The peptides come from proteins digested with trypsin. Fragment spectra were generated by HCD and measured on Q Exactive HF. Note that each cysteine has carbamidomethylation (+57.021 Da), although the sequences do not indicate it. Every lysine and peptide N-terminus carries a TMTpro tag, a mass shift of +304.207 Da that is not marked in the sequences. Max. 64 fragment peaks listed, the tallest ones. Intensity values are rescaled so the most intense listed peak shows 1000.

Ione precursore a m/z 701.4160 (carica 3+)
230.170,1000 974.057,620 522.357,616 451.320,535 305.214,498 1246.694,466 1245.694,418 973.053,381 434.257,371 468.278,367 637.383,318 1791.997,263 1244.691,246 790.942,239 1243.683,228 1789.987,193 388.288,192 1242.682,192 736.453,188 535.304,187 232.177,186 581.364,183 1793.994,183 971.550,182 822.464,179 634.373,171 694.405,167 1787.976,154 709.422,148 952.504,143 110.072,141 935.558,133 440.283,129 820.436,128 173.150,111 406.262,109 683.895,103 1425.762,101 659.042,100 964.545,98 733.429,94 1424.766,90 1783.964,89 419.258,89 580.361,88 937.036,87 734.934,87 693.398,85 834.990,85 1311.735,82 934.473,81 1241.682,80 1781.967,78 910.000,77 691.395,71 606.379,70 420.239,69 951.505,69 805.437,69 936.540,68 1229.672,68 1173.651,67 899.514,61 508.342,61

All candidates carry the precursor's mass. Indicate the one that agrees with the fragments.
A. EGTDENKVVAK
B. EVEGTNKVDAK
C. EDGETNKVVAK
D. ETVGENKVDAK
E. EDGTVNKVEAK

D
Per candidate, the matched b and y ions number 5 for A, 11 for B, 5 for C, 15 for D and 5 for E.

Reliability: confident, 99%
Ion assignments:
m/z 451.320: y1
m/z 522.357: y2
m/z 637.383: y3
m/z 736.453: y4
m/z 734.934: y8 2+
m/z 834.990: y10 2+
m/z 434.257: b1
m/z 535.304: b2
m/z 634.373: b3
m/z 691.395: b4
m/z 820.436: b5
m/z 934.473: b6
m/z 683.895: b7 2+
m/z 733.429: b8 2+
m/z 790.942: b9 2+
m/z 406.262: a1
m/z 606.379: a3
m/z 305.214: tag ion